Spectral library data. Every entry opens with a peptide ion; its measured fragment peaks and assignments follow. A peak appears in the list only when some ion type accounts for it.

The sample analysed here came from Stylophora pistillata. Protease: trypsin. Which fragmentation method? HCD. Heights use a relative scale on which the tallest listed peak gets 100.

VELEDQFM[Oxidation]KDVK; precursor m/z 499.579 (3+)
mz 120.081; y 20; label F immonium
mz 129.102; y 53; label y1-H2O
mz 130.086; y 21; label y1-NH3
mz 147.112; y 55; label y1
mz 201.123; y 100; label a2
mz 215.138; y 42; label int. EL-CO
mz 225.120; y 5; label int. EL-H2O
mz 228.170; y 6; label y2-H2O
mz 229.117; y 67; label b2
mz 243.133; y 24; label int. EL
mz 246.180; y 88; label y2
mz 513.745; y 13; label y8++
mz 569.260; y 5; label y9-H2O++
mz 578.268; y 6; label y9++
mz 602.806; y 24; label y10-CH4SO++
mz 634.807; y 29; label y10++
mz 667.327; y 6; label y11-CH4SO++
mz 690.327; y 12; label y11-H2O++
mz 699.329; y 13; label y11++
mz 699.826; y 13; label y11++ iso1
mz 783.406; y 13; label y6
mz 962.485; y 12; label y8-CH4SO
mz 1026.482; y 16; label y8
mz 1091.537; y 5; label y9-CH4SO
Assignment confidence: 0.90

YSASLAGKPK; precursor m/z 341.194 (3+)
mz 129.102; y 28; label y1-H2O
mz 130.086; y 1; label y1-NH3
mz 131.082; y 20; label int. SA-CO
mz 136.076; y 100; label Y immonium
mz 147.113; y 5; label y1
mz 159.076; y 19; label int. SA
mz 173.129; y 14; label int. SL-CO
mz 186.124; y 9; label int. GK
mz 201.123; y 7; label int. SL
mz 223.108; y 11; label a2
mz 226.154; y 9; label y2-H2O
mz 228.098; y 6; label int. SAS-H2O
mz 233.092; y 3; label b2-H2O
mz 244.165; y 30; label y2
mz 246.107; y 9; label int. SAS
mz 250.663; y 4; label y5++
mz 251.103; y 4; label b2
mz 254.150; y 5; label int. ASL-H2O
mz 257.161; y 4; label int. AGK
mz 272.163; y 1; label int. ASL
mz 304.128; y 4; label b3-H2O
mz 307.205; y 4; label y6++
mz 350.721; y 5; label y7++
mz 370.245; y 2; label int. LAGK
mz 391.159; y 3; label b4-H2O
mz 409.173; y 1; label b4
mz 411.270; y 2; label y4-H2O
mz 429.281; y 23; label y4
mz 429.752; y 1; label y9++
mz 500.318; y 42; label y5
mz 613.405; y 11; label y6
mz 700.435; y 16; label y7
Assignment confidence: 0.99

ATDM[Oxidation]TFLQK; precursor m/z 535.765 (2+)
mz 120.081; y 33; label F immonium
mz 129.102; y 58; label y1-H2O
mz 130.086; y 43; label y1-NH3
mz 145.097; y 99; label a2
mz 147.113; y 93; label y1
mz 155.082; y 35; label b2-H2O
mz 173.092; y 71; label b2
mz 257.161; y 31; label y2-H2O
mz 258.145; y 61; label y2-NH3
mz 270.109; y 33; label b3-H2O
mz 275.170; y 42; label y2
mz 288.117; y 25; label b3
mz 388.253; y 51; label y3
mz 618.360; y 13; label y5-H2O
mz 636.373; y 80; label y5
mz 665.258; y 12; label b6-H2O
mz 719.404; y 37; label y6-CH4SO
mz 783.407; y 55; label y6
mz 834.435; y 100; label y7-CH4SO
mz 898.428; y 86; label y7
Assignment confidence: 0.99

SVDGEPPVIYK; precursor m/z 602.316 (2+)
mz 129.102; y 26; label y1-H2O
mz 130.087; y 5; label y1-NH3
mz 136.076; y 11; label Y immonium
mz 145.059; y 3; label int. DG-CO
mz 147.113; y 11; label y1
mz 159.113; y 100; label a2
mz 173.055; y 7; label int. DG
mz 187.107; y 23; label b2
mz 195.113; y 4; label int. PP
mz 294.181; y 7; label int. PPV
mz 302.098; y 9; label int. DGE
mz 310.174; y 5; label y2
mz 358.720; y 8; label y6++
mz 407.264; y 7; label int. PPVI
mz 423.259; y 7; label y3
mz 619.385; y 6; label y5
mz 716.433; y 69; label y6
mz 902.498; y 8; label y8
mz 1017.524; y 53; label y9
Assignment confidence: 0.99

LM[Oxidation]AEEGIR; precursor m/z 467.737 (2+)
mz 158.092; y 3; label y1-NH3
mz 175.119; y 16; label y1
mz 191.084; y 1; label int. M[Oxidation]A-CO
mz 197.129; y 15; label b2-CH4SO
mz 219.081; y 2; label int. M[Oxidation]A
mz 261.126; y 12; label b2
mz 332.163; y 2; label b3
mz 345.224; y 12; label y3
mz 379.198; y 9; label y7-CH4SO++
mz 411.193; y 7; label y7++
mz 435.738; y 23; label parent-CH4SO++
mz 474.269; y 14; label y4
mz 585.294; y 3; label y5-H2O
mz 603.311; y 19; label y5
mz 674.347; y 100; label y6
mz 757.385; y 13; label y7-CH4SO
mz 821.384; y 18; label y7
Assignment confidence: 0.99

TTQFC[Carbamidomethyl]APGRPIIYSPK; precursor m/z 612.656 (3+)
mz 120.081; y 62; label F immonium
mz 129.102; y 100; label y1-H2O
mz 130.086; y 56; label y1-NH3
mz 133.043; y 13; label C(cam) immonium
mz 136.076; y 39; label Y immonium
mz 147.113; y 43; label y1
mz 157.097; y 34; label y3-H2O++
mz 175.106; y 40; label a2
mz 185.092; y 33; label b2-H2O
mz 203.103; y 37; label b2
mz 226.155; y 20; label y2-H2O
mz 230.115; y 12; label int. TQ
mz 244.165; y 71; label y2
mz 248.140; y 14; label int. QF-CO
mz 276.135; y 12; label int. QF
mz 313.152; y 14; label b3-H2O
mz 331.198; y 24; label y3
mz 460.224; y 11; label b4-H2O
mz 477.233; y 15; label y4-NH3
mz 564.334; y 54; label y10++
mz 599.852; y 32; label y11++
mz 679.869; y 55; label y12++
mz 753.399; y 94; label y13++
mz 808.421; y 16; label y14-H2O++
mz 808.916; y 56; label y14-NH3++
mz 817.430; y 58; label y14++
Assignment confidence: 0.99